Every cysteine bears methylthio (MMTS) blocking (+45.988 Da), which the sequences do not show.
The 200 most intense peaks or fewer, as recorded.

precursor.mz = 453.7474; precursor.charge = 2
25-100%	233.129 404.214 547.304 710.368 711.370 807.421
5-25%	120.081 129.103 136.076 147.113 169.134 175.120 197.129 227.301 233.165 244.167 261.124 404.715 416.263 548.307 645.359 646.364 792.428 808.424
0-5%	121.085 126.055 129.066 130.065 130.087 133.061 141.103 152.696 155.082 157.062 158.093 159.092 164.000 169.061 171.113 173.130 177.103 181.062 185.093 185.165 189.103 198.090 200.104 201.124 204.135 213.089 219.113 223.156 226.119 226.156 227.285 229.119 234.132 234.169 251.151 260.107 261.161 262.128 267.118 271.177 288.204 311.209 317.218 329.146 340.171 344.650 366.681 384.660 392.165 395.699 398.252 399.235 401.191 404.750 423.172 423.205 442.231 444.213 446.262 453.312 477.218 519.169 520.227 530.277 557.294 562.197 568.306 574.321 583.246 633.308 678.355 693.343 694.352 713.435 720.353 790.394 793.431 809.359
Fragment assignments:
* 175.12 = y1 +R
* 288.20 = y2 +I
* 416.26 = y3 +Q
* 547.30 = y4 +M
* 710.37 = y5 +Y
* 807.42 = y6 +P
* 404.21 = y6++
* 197.13 = b2 +VP
* 158.09 = y1-NH3
* 271.18 = y2-NH3
* 398.25 = y3-H2O
* 399.24 = y3-NH3
* 530.28 = y4-NH3
* 693.34 = y5-NH3
* 790.39 = y6-NH3
* 395.70 = y6-NH3++
* 169.13 = a2
* 233.13 = int PY-CO
* 260.11 = int MQ
* 261.12 = int PY
* 392.17 = int PYM
* 423.17 = int YMQ
* 520.23 = int PYMQ
* 633.31 = int PYMQI
* 136.08 = immonium Y
* 234.13 = int PY-CO isotope
* 262.13 = int PY isotope
* 404.72 = y6++ isotope
* 548.31 = y4 isotope
* 694.35 = y5-NH3 isotope
* 711.37 = y5 isotope
* 808.42 = y6 isotope
ID: VPYMQIR [very strong]
Calculated monoisotopic mass: 905.4793 Da
Precursor error: +1.0 ppm

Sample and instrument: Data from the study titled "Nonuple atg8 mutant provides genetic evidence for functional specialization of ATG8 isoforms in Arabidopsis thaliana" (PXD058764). Biological source: Arabidopsis thaliana. Conditions of this sample: strain: Col-0; material: seedlings, 7-day-old; extract: streptavidin pull-down of biotinylated proteins, on-bead trypsin digest. Protease used: trypsin. Tandem mass spectra were obtained on Orbitrap Exploris 480 by means of HCD fragmentation.